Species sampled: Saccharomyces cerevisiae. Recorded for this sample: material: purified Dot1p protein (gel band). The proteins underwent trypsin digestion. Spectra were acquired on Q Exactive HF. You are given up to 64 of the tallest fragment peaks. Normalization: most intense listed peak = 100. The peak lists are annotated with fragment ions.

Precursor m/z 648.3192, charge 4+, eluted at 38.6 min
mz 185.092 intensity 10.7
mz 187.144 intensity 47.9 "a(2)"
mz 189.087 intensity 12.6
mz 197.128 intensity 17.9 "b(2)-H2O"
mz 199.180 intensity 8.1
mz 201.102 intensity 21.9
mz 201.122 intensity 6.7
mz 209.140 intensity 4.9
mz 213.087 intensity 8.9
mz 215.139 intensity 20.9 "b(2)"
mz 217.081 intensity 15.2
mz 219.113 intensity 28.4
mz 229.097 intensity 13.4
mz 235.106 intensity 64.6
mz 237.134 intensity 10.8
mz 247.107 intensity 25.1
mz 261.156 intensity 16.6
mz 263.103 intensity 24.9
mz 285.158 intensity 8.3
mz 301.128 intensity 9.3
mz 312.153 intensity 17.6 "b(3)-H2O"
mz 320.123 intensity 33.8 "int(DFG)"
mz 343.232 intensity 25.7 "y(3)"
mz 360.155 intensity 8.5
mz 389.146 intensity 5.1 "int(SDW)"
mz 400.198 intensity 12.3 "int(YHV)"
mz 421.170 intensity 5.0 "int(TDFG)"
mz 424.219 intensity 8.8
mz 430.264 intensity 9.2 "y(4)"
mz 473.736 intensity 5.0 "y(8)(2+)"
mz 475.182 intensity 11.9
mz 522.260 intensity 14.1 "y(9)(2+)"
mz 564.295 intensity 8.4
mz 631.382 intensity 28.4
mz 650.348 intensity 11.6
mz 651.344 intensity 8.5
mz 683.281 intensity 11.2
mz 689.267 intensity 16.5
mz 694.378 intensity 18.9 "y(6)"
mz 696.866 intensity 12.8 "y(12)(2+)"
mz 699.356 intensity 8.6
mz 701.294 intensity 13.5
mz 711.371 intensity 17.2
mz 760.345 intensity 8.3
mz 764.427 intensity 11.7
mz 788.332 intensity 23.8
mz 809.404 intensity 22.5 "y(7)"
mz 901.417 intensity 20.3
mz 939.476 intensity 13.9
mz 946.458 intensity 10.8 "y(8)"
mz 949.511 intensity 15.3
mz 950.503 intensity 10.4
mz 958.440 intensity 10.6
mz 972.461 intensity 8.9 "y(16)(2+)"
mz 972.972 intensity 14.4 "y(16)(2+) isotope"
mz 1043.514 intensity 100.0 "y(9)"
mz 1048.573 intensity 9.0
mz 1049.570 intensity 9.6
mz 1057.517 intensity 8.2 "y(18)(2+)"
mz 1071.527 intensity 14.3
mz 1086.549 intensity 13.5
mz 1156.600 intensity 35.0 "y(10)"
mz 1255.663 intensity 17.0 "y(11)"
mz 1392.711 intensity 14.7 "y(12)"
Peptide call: LTDFGISDWYHVIPHDYTSPVK
How sure: almost certain
Next best: none close
Mods: none
Calculated mass: 2589.2540 Da
Intensity explained: 44%
Backbone bonds with an ion: 12 of 21
Species: Saccharomyces cerevisiae
Measured neutral mass: 2589.248 Da
Residues whose order the peaks leave open: L1-T2, D3-F4, G5-I6, S7-Y10, Y17-T18, P20-K22